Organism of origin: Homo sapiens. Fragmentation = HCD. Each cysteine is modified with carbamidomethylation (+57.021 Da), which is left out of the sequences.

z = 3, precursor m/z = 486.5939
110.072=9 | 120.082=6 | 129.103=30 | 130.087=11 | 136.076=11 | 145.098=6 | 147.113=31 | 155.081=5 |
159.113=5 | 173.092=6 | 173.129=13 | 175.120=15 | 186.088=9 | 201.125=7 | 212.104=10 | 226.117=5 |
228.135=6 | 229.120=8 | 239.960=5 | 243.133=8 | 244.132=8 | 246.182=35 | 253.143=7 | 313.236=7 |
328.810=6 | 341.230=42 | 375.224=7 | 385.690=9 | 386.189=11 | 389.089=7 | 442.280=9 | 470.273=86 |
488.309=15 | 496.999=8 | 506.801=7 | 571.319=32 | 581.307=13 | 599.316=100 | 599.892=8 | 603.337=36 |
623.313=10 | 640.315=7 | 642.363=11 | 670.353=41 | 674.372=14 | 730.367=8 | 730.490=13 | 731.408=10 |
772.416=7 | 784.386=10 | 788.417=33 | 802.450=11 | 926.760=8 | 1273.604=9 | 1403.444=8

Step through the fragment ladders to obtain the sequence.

Converting the precursor at m/z 486.5939 (3+) to neutral mass gives 1456.760 Da.

y ladder (C-terminus first), start = water + proton (19.018):
y1 147.113: +128.095 = K
y2 246.182: +99.069 = V
y3 375.224: +129.042 = E
y4 488.309: +113.085 = L/I
y5 603.337: +115.028 = D
y6 674.372: +71.035 = A
y7 788.417: +114.045 = N
MH+ minus the last y ion: 669.35 = a gap, left open

b series, reading in from the N-terminus, initial value a proton (1.007):
b(n) 341.230: +340.223 = a gap, left open
b(n) 470.273: +129.043 = E
b(n) 599.316: +129.043 = E
b(n) 670.353: +71.037 = A

These steps get as far as (340.223 Da)EEANADLEVK, leaving the gaps open. Read L as L or I.

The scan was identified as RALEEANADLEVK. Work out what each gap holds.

340.223 Da is RAL, whose residues add up to 340.222.
The whole peptide comes to 1456.752 Da, against 1456.760 measured.

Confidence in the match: almost certain, 99%
Fragment assignments: 147.113 [y1]; 246.182 [y2]; 375.224 [y3]; 488.309 [y4]; 603.337 [y5]; 674.372 [y6]; 788.417 [y7]; 341.230 [b3]; 470.273 [b4]; 599.316 [b5]; 670.353 [b6]; 129.103 [y1-H2O]; 130.087 [y1-NH3]; 581.307 [b5-H2O]; 313.236 [a3]; 442.280 [a4]; 571.319 [a5]; 642.363 [a6]; 186.088 [internal AN]; 201.125 [internal DL-CO]; 229.120 [internal DL]; 243.133 [internal LE]